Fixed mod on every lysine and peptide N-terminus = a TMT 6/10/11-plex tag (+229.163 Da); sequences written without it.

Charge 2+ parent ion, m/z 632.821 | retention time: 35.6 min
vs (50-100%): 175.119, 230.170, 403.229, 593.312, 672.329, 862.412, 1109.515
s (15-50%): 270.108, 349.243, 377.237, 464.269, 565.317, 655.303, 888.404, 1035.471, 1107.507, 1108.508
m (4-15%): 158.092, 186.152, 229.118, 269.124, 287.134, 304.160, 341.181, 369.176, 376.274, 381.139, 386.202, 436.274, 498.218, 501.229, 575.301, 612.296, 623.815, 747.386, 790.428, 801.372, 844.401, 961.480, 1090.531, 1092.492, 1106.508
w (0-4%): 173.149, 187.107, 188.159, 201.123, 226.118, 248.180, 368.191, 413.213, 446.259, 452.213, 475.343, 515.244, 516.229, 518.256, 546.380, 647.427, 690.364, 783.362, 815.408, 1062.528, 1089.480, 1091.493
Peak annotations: 158.092 -> y_1-NH3+, 175.119 -> y_1+, 201.123 -> internal VE-CO, 229.118 -> internal VE, 230.170 -> whole tag, 270.108 -> internal PGD, 287.134 -> y_2-NH3+, 304.160 -> y_2+, 349.243 -> a_1+, 369.176 -> internal PGDV, 377.237 -> b_1+, 386.202 -> y_3-NH3+, 403.229 -> y_3+, 436.274 -> a_2+, 446.259 -> b_2-H2O+, 464.269 -> b_2+, 498.218 -> internal PGDVE, 501.229 -> y_4-NH3+, 518.256 -> y_4+, 565.317 -> a_3+, 575.301 -> b_3-H2O+, 593.312 -> b_3+, 623.815 -> p-H2O++, 655.303 -> y_6-NH3+, 672.329 -> y_6+, 690.364 -> b_4+, 747.386 -> b_5+, 783.362 -> y_7-H2O+, 801.372 -> y_7+, 844.401 -> b_6-H2O+, 862.412 -> b_6+, 888.404 -> y_8+, 961.480 -> b_7+, 1062.528 -> a_8+, 1090.531 -> b_8+
Top hit: FSEPGDVER
P(correct): 99%
Competing matches: nothing close
Modifications: only the fixed ones
Chemical formula: C52[13C]4H86N13[15N]O19
Explained intensity: 75%
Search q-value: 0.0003
Source protein: All trans-polyprenyl-diphosphate synthase PDSS1 (qless, Q9V9Z3)
Location: 375-383
Protein's organism: Drosophila melanogaster

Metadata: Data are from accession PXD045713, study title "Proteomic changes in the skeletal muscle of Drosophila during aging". Organism(s): Drosophila melanogaster. Conditions of this sample: run type: fraction series; strain: w1118; material: thorax (skeletal muscle), male; mixed conditions: age 1 week and 8 weeks; fraction: 4. Proteins were proteolysed with trypsin. The peptide ions were fragmented by HCD; the mass spectrometer was Orbitrap Fusion.